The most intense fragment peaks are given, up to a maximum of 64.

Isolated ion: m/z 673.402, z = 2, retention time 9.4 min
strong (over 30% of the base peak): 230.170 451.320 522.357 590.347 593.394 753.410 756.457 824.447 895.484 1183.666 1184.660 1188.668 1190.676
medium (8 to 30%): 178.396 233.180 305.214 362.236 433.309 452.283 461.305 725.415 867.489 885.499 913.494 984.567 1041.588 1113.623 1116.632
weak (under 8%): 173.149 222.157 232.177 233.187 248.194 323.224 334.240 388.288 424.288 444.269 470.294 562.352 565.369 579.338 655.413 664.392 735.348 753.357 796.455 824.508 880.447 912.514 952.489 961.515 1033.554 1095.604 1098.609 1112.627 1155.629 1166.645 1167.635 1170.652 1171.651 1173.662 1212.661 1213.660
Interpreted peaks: 824.45 [b5] | 451.32 [y1] | 590.35 [b3] | 753.41 [b4] | 522.36 [y2] | 895.48 [b6] | 756.46 [y4] | 593.39 [y3] | 362.24 [b1] | 885.50 [y5] | 461.31 [b2] | 305.21 [cleaved tag] | 725.42 [a4] | 433.31 [a2] | 984.57 [y6] | 867.49 [y5-H2O] | 664.39 [precursor-H2O²⁺] | 796.46 [a5] | 562.35 [a3] | 334.24 [a1]
Candidate: (+304.21)-GVEYAAK(+304.21) [very strong, 99%]
Matched intensity: 50%
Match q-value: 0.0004
Organism: Saccharomyces cerevisiae
Precursor neutral mass: 1344.789 Da

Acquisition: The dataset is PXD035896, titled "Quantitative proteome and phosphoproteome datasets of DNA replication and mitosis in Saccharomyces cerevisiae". Sample from Saccharomyces cerevisiae. The sample: strain: W303; material: cells; genotype: wild type; medium: YEPD (yeast extract, peptone, glucose); method: TMT isobaric labelling. Enzyme: trypsin. Fragmentation type: HCD.